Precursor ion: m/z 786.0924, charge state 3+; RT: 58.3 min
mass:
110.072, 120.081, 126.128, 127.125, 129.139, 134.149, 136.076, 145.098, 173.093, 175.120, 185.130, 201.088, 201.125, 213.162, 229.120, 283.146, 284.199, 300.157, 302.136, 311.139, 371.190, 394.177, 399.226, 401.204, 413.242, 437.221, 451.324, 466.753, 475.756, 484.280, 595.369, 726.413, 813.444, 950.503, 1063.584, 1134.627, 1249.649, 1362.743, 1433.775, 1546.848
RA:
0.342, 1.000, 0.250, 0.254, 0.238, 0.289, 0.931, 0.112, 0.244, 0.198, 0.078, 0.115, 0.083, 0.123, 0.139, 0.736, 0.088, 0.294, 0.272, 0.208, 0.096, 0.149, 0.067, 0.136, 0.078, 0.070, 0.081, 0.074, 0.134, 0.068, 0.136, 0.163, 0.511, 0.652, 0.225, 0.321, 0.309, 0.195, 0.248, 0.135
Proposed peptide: FYTAEVVLALDAIHSMGLIHR - 99%
Calculated mass: 2355.2409 Da; Share of listed intensity explained: 86%; Backbone bonds with an ion: 12 of 20; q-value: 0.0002; Organism: Mus musculus; Precursor neutral mass: 2355.255 Da
Interpreted peaks: 110.072: imm. H; 120.081: imm. F; 136.076: imm. Y; 145.098: TA-CO internal; 173.093: TA internal; 175.120: y1; 185.130: LA internal; 201.088: AE internal; 201.125: EV-CO internal; 213.162: VL internal; 229.120: EV internal; 283.146: a2; 284.199: VLA internal; 300.157: AEV internal; 302.136: TAE internal; 311.139: b2; 394.177: b3-H2O; 399.226: AEVV internal; 401.204: TAEV internal; 413.242: LALD internal; 466.753: y8-H2O(2+); 475.756: y8(2+); 595.369: y5; 726.413: y6; 813.444: y7; 950.503: y8; 1063.584: y9; 1134.627: y10; 1249.649: y11; 1362.743: y12; 1433.775: y13; 1546.848: y14

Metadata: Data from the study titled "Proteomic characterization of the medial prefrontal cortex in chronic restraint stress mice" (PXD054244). The material is from Mus musculus. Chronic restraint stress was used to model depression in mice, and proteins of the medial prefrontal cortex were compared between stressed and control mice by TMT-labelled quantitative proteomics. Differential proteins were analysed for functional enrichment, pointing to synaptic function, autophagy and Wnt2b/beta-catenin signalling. Recorded for this sample: material: medial prefrontal cortex. enzyme=trypsin. The instrument in this experiment was Orbitrap Fusion Lumos.